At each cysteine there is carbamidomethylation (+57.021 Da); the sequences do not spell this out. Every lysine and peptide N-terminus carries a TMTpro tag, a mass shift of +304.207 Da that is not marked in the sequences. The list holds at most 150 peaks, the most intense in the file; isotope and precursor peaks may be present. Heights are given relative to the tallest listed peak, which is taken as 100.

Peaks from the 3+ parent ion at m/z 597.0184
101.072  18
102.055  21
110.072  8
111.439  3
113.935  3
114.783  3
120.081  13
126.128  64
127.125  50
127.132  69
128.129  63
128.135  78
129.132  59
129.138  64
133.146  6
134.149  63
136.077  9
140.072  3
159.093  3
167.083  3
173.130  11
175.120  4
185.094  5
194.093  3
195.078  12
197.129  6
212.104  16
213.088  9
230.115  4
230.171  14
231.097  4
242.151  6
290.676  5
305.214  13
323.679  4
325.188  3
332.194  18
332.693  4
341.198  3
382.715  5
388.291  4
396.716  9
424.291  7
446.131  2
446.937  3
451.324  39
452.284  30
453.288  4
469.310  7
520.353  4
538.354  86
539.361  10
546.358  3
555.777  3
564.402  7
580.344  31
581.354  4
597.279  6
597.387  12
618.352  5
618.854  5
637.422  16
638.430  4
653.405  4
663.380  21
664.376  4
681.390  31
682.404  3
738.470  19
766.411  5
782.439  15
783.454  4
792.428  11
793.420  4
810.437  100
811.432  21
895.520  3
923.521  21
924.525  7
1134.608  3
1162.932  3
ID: FQTEIQTVSK [confident]
Mods: only the fixed ones; Calculated mass: 1788.0278 Da; Matched intensity: 81%; Bond coverage: 9 of 9; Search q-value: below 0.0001; From protein: Aspartate--tRNA ligase, cytoplasmic (Dars1, Q922B2); Organism: Mus musculus; Precursor neutral mass: 1788.033 Da
Peak assignments: Imm-Q 101.072; Imm-E 102.055; Imm-F 120.081; reporter ion 126.128; reporter ion 127.125; reporter ion 127.132; reporter ion 128.129; reporter ion 128.135; reporter ion 129.132; reporter ion 129.138; reporter ion 133.146; reporter ion 134.149; int. QT-H2O 212.104; int. TE-H2O 213.088; int. QT 230.115; int. TE 231.097; int. IQ 242.151; tag ion 305.214; a1+ 424.291; y1+ 451.324; b1+ 452.284; b1+ M+1 453.288; y2+ 538.354; y2+ M+1 539.361; b2+ 580.344; y3+ 637.422; y3+ M+1 638.430; a3+ 653.405; b3-H2O+ 663.380; b3+ 681.390; y4+ 738.470; a4+ 782.439; b4-H2O+ 792.428; b4+ 810.437; a5+ 895.520; b5+ 923.521; b5+ M+1 924.525; b7-H2O+ 1134.608

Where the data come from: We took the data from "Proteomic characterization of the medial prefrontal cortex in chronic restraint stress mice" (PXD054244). In terms of species, the sample is from Mus musculus. Experimental condition: material: medial prefrontal cortex. Proteins were digested with trypsin. These spectra were measured on Orbitrap Fusion Lumos.